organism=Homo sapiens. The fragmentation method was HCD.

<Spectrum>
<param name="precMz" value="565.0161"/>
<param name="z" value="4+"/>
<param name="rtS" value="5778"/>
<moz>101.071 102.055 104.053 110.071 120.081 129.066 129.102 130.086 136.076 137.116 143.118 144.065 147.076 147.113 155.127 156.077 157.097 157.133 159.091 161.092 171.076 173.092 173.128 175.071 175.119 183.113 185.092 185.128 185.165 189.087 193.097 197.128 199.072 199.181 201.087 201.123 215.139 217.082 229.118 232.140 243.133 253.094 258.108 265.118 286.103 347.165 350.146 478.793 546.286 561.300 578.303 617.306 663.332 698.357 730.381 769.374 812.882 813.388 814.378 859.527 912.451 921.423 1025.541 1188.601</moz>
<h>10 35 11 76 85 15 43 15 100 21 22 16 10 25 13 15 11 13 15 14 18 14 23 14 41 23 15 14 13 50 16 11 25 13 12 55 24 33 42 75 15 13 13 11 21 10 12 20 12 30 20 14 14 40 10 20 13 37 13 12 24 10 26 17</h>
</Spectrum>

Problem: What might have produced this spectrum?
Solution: {"IDTSSESPDHYLVDHTLDGR": 0.99}

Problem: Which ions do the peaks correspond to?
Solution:
immonium E 102.055
immonium H 110.071
immonium Y 136.076
internal SS-28 147.076
internal SP-28 157.097
internal TS-28 161.092
internal TS-18 171.076
internal SS 175.071
y1 175.119
internal SP 185.092
internal TS 189.087
internal TL-18 197.128
internal DT-18 199.072
a2 201.123
internal TL 215.139
internal DT 217.082
b2 229.118
y2 232.140
internal DH 253.094
y3 347.165
internal PDH 350.146
y5 561.300
y11^2 663.332
y6 698.357
y13^2 769.374
y14^2 812.882
y7 813.388
y8 912.451
y9 1025.541
y10 1188.601